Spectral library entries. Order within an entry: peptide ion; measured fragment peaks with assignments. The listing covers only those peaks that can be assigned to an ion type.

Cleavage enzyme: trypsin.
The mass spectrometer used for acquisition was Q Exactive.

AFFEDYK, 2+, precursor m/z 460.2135
120.0810 = 1.00 imm(F)
129.1024 = 0.12 y1-H2O
130.0862 = 0.05 y1-NH3
136.0758 = 0.08 imm(Y)
147.1129 = 0.11 y1
191.1179 = 0.41 a2
219.1126 = 0.07 b2
249.1232 = 0.05 int. FE-CO
267.1491 = 0.05 int. FF-CO
277.1184 = 0.06 int. FE
292.1653 = 0.01 y2-H2O
295.1449 = 0.03 int. FF
310.1760 = 0.27 y2
392.1450 = 0.20 int. FED
425.2025 = 0.10 y3
536.2366 = 0.03 y4-H2O
554.2440 = 0.07 y4
701.3125 = 0.27 y5
848.3796 = 0.04 y6
Confidence in the match: 99%

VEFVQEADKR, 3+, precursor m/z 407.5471
101.0715 = 0.14 imm(Q)
102.0554 = 0.22 imm(E)
120.0809 = 0.87 imm(F)
175.1191 = 0.32 y1
201.1232 = 0.81 a2
229.1177 = 0.22 b2
249.1226 = 0.34 int. EF-CO
277.1184 = 0.21 int. EF
303.2134 = 1.00 y2
364.6885 = 0.18 y6-H2O^2+
365.1795 = 0.29 y6-NH3^2+
489.2808 = 0.19 y4
618.3182 = 0.46 y5
729.3557 = 0.27 y6-NH3
746.3797 = 0.80 y6
845.4462 = 0.28 y7
Confidence in the match: 99%